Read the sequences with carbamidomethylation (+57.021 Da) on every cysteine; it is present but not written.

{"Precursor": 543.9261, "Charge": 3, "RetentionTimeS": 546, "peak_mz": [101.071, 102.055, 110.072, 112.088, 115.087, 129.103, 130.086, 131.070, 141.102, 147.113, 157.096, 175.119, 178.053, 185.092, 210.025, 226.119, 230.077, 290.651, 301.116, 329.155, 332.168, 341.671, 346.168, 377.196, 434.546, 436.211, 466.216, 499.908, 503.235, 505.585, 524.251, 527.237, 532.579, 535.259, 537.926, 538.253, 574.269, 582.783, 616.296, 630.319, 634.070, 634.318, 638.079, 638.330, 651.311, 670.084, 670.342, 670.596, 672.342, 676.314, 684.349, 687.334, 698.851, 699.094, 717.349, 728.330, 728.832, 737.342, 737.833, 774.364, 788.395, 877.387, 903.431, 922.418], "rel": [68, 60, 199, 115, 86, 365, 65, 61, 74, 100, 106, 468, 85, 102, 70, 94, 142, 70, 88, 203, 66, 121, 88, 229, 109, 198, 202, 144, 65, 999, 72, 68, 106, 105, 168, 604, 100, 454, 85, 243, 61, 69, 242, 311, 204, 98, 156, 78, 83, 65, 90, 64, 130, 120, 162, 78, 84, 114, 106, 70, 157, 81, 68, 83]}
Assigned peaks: y1+ 175.12, y5++ 377.20, y9++ 582.78, y10++ 651.31, y10+++ 434.55, y12+++ 505.59, b3+ 329.16, b4+ 466.22, b6++ 346.17, b8+ 877.39, b9++ 503.24, b12++ 728.33, y7-NH3+ 922.42, y9-NH3++ 574.27, precursor-H2O+++ 537.93, precursor-NH3+++ 538.25, Q immonium 101.07, E immonium 102.06, H immonium 110.07, R-NH3 immonium 112.09, b12++ 13C 728.83
Hits:
* DGRHPQGEQMYRR (almost certain, 99%)
Modified residues: none; Formula: C66H104N26O21S; Mass error: -1.6 ppm; Intensity explained: 48%; Cleavages seen: 7 of 12; Protein: Plectin (PLEC, Q15149); Protein positions: 598-610; Measured neutral mass: 1628.756 Da

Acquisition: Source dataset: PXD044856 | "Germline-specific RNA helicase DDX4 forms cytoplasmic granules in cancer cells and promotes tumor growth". The sample was taken from Homo sapiens. Experimental condition: treatment: control IgG immunoprecipitation; extract: immunoprecipitate. For digestion, trypsin was used. Acquired on LTQ Orbitrap Elite with HCD.